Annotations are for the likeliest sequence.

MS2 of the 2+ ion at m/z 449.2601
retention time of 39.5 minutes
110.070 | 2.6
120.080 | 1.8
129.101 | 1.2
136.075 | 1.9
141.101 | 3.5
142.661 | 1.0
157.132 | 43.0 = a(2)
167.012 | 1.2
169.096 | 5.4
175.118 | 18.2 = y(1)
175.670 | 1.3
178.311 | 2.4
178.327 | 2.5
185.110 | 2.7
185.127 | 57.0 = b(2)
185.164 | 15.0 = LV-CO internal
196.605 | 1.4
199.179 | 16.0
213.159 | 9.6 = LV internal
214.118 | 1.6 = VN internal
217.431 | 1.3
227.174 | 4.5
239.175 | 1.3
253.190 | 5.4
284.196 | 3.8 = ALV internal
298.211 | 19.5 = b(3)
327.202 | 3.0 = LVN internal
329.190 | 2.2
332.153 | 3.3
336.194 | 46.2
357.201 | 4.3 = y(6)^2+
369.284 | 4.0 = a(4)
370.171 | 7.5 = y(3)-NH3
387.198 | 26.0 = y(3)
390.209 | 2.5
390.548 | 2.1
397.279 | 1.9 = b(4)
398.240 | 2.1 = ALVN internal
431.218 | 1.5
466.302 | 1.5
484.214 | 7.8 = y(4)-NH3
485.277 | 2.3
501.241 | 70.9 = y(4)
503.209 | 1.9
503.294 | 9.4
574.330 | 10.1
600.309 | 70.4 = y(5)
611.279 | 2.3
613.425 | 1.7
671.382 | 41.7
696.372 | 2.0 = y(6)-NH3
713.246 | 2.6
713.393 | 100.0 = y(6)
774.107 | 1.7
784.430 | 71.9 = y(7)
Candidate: IALVNPDR
P(correct): 0.99
Mods: none; Intensity explained: 74%; Cleavages seen: 6 of 7; Observed mass: 896.506 Da; Residues whose order the peaks leave open: P6-D7

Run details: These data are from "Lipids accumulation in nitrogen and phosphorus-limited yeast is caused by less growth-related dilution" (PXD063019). Organisms in this study: Yarrowia lipolytica and Rhodotorula toruloides. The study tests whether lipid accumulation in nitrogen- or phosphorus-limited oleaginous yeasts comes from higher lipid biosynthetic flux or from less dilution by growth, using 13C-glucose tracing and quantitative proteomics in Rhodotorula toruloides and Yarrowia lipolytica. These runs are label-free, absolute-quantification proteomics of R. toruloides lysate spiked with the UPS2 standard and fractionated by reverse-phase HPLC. Recorded for this sample: strain: IFO0880; material: cells; method: label-free data-dependent acquisition, Orbitrap Fusion Lumos. The protein sample was treated with trypsin for digestion. The peptide ions were fragmented by HCD.